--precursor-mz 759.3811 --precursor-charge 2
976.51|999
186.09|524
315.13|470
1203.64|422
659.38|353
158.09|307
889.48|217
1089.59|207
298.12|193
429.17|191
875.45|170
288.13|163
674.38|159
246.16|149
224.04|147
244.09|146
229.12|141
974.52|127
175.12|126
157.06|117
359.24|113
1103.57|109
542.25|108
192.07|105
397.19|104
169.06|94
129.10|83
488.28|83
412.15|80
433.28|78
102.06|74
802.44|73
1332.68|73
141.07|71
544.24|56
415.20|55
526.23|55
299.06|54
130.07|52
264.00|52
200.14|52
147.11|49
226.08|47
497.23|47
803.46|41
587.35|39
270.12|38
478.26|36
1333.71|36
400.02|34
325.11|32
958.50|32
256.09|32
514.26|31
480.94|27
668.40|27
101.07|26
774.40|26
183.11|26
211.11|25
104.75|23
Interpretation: NAENISSQSVEIAR - high
Modifications: none; Error: -0.3 ppm; Protein: Uncharacterized protein YceH (yceH, O34833); Protein's organism: Bacillus subtilis
Fragment annotation:
- y9, 976.51
- b2, 186.09
- b3, 315.13
- y11, 1203.64
- a2, 158.09
- y8, 889.48
- y10, 1089.59
- b4, 429.17
- y6, 674.38
- y2, 246.16
- internal EN, 244.09
- internal VE, 229.12
- y1, 175.12
- y3, 359.24
- b5, 542.25
- b2-NH3, 169.06
- y4, 488.28
- b4-NH3, 412.15
- imm. E, 102.06
- y7, 802.44
- y12, 1332.68
- internal EN-H2O, 226.08
- y5, 587.35
- y9-H2O, 958.50
- a5, 514.26
- imm. Q, 101.07
- internal VE-H2O, 211.11

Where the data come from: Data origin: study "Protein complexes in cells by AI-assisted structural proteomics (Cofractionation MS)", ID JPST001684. The sample was obtained from Bacillus subtilis subsp. subtilis str. 168. The protease here was trypsin. Measured on Q Exactive.